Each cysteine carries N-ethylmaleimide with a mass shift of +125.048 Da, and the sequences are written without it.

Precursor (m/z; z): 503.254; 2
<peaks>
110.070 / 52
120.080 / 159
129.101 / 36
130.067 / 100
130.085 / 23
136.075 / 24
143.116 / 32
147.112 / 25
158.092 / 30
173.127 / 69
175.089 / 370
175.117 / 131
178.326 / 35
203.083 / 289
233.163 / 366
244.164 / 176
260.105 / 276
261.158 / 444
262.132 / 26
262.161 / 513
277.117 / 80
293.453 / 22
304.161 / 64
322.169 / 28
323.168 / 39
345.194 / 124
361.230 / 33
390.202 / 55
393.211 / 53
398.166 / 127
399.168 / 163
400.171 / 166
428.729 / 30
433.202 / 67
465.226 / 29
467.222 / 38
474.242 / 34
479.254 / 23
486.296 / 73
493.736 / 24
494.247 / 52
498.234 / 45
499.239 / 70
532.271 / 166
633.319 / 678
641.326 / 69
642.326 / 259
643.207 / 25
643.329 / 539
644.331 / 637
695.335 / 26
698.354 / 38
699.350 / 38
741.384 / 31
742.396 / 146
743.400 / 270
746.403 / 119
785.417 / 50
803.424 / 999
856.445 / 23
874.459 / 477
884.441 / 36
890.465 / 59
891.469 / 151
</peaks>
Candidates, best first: {"MAGLTVEER": "almost certain, 99%"}
Chemical formula: C41H72N12O15S
Theoretical neutral mass: 1004.4961 Da
Bonds covered: 8 of 8
Observed mass: 1004.493 Da
Cleavage: one end was not made by the enzyme
Order taken from the database: none
Interpreted peaks:
* 175.117 = y1
* 304.161 = y2
* 433.202 = y3
* 532.271 = y4
* 633.319 = y5
* 746.403 = y6
* 803.424 = y7
* 874.459 = y8
* 203.083 = b2
* 260.105 = b3
* 158.092 = y1-NH3
* 785.417 = y7-H2O
* 393.211 = y7-H2O++
* 856.445 = y8-H2O
* 428.729 = y8-H2O++
* 175.089 = a2
* 494.247 = precursor-H2O++

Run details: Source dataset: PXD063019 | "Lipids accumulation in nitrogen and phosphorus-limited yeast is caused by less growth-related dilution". The study's record names Yarrowia lipolytica and Rhodotorula toruloides. The sample: strain: IFO0880; material: cells; method: label-free data-dependent acquisition, Orbitrap Fusion Lumos. Cleaved with trypsin. Method used for fragmentation: HCD.